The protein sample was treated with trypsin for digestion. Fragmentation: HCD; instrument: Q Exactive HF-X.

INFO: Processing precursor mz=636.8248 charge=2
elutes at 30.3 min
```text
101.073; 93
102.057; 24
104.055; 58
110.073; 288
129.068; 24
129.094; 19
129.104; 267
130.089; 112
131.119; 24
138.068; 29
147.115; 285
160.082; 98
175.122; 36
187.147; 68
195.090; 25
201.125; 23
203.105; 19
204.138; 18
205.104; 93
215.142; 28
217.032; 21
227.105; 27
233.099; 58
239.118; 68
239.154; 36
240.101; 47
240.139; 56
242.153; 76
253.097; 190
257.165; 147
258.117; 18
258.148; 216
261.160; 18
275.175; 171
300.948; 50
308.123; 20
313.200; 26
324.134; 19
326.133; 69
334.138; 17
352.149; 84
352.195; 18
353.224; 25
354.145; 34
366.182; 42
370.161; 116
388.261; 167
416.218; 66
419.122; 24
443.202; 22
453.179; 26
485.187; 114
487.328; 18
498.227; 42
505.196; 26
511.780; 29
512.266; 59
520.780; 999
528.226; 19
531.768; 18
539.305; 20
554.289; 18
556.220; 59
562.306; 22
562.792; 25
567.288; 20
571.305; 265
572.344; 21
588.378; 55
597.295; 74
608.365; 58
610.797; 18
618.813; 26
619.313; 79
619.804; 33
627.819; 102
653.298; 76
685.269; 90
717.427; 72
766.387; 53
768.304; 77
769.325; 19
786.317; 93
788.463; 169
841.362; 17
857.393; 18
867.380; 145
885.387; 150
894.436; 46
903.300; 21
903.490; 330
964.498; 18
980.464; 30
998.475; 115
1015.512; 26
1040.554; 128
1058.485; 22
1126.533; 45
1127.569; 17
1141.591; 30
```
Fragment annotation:
147.115	y1
275.175	y2
388.261	y3
487.328	y4
588.378	y5
717.427	y6
788.463	y7
903.490	y8
1040.554	y9
520.780	y9^2
1141.591	y10
571.305	y10^2
233.099	b2
370.161	b3
485.187	b4
556.220	b5
685.269	b6
786.317	b7
885.387	b8
443.202	b8^2
998.475	b9
1126.533	b10
129.104	y1-H2O
130.089	y1-NH3
257.165	y2-H2O
258.148	y2-NH3
511.780	y9-H2O^2
512.266	y9-NH3^2
562.306	y10-H2O^2
562.792	y10-NH3^2
352.149	b3-H2O
334.138	b6-H2O^2
768.304	b7-H2O
867.380	b8-H2O
980.464	b9-H2O
205.104	a2
857.393	a8
627.819	precursor-H2O^2
201.125	int. TV
239.118	int. TH
242.153	int. LQ
253.097	int. HD
324.134	int. HDA
354.145	int. THD
453.179	int. HDAE
101.073	imm. Q
102.057	imm. E
104.055	imm. M
110.073	imm. H
Candidate: MTHDAETVLQK
How sure: almost certain
Modifications: none | Elemental formula: C53H89N15O19S | Precursor error: +13.4 ppm | Bonds covered: 10 of 10 | Taxon: Carnobacterium divergens | Precursor neutral mass: 1271.635 Da